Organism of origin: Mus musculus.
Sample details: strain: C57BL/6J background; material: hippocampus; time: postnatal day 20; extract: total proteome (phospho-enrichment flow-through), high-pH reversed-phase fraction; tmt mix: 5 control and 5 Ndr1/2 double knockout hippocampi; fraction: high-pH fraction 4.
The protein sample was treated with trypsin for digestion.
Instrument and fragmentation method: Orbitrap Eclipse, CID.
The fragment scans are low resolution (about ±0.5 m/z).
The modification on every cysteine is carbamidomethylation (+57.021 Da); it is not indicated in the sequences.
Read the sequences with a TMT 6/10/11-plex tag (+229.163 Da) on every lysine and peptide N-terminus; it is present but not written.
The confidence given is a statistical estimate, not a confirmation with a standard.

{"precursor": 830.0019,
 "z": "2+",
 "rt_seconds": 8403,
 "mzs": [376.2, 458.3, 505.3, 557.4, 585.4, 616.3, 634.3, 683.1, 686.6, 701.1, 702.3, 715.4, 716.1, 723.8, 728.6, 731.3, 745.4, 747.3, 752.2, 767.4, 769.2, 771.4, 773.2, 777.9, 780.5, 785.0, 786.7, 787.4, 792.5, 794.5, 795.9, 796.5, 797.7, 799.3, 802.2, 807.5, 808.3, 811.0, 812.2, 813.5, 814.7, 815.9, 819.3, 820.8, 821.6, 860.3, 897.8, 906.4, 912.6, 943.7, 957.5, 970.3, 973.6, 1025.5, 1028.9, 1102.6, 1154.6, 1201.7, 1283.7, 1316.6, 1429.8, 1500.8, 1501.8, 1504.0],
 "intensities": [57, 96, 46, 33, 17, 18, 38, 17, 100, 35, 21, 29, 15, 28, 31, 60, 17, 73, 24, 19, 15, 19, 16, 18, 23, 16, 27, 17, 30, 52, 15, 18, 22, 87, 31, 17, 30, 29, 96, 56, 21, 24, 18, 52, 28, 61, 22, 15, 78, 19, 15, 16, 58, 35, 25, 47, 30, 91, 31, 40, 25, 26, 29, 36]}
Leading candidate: LDVEIILEEK
Certainty: almost certain
PTMs: only the fixed ones | Theoretical neutral mass: 1657.9908 Da | Explained intensity: 48% | Bond coverage: 9 of 9 | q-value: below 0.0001 | Source protein: mRNA cap guanine-N(7) methyltransferase (Rnmt, Q9D0L8) | Position in protein: 71-80
Explained peaks: 376.2 [y1] | 505.3 [y2] | 634.3 [y3] | 747.3 [y4] | 860.3 [y5] | 973.6 [y6] | 1102.6 [y7] | 1201.7 [y8] | 1316.6 [y9] | 458.3 [b2] | 557.4 [b3] | 686.6 [b4] | 799.3 [b5] | 912.6 [b6] | 1025.5 [b7] | 1154.6 [b8] | 1283.7 [b9] | 616.3 [y3-H2O] | 771.4 [a5] | 820.8 [prec-H2O++]